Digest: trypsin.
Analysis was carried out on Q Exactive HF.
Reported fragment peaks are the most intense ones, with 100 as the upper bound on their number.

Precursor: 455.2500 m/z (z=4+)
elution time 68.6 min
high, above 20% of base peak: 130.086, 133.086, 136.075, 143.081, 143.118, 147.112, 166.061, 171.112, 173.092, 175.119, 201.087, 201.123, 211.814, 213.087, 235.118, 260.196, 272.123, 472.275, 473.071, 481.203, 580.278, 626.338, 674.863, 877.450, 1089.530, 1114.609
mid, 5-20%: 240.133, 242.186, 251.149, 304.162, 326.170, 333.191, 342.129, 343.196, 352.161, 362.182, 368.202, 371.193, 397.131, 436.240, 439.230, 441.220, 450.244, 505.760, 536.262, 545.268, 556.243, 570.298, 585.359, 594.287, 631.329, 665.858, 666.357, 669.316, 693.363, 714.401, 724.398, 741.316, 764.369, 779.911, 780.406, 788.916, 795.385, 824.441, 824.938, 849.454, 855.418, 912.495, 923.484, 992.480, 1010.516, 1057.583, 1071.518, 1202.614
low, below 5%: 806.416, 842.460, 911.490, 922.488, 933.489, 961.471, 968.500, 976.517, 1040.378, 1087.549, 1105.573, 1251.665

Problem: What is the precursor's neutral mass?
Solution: With 1.00728 as the proton mass, (m/z − 1.00728) × 4 = 1816.971 Da.

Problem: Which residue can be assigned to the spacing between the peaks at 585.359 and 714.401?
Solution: For a gap of 129.042, the match is glutamate (E), with residue mass 129.043.

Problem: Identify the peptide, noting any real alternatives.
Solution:
1. VAAEVPHGSKQELPDLK: 0.99

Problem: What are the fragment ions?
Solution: y_1-NH3 at 130.086, a_2 at 143.118, y_1 at 147.112, b_2 at 171.112, y_2-H2O at 242.186, y_2 at 260.196, int. AAE at 272.123, int. EVP at 326.170, a_4 at 343.196, b_4 at 371.193, y_12+++ at 450.244, y_4 at 472.275, y_5 at 585.359, y_11++ at 626.338, y_12-H2O++ at 665.858, y_12-H2O++ M+1 at 666.357, y_12++ at 674.863, y_6 at 714.401, y_13++ at 724.398, y_14-NH3++ at 780.406, y_14++ at 788.916, y_15++ at 824.441, y_15++ M+1 at 824.938, y_7 at 842.460, b_10 at 976.517, y_9 at 1057.583, b_11-NH3 at 1087.549, y_10 at 1114.609, y_11 at 1251.665

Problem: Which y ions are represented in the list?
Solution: y1, y2, y4, y5, y6, y7, y9, y10, y11, y12, y13, y14 and y15.

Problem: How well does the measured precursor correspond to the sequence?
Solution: Calculation gives m/z 455.2494, hence an error of +1.4 ppm.

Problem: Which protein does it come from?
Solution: Isoform 2 of Protein Wiz (Wiz, O88286-3), residues 180 to 196 (not unique: other genes encoding it, 1).

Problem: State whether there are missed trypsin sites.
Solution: After K10; 1 in total.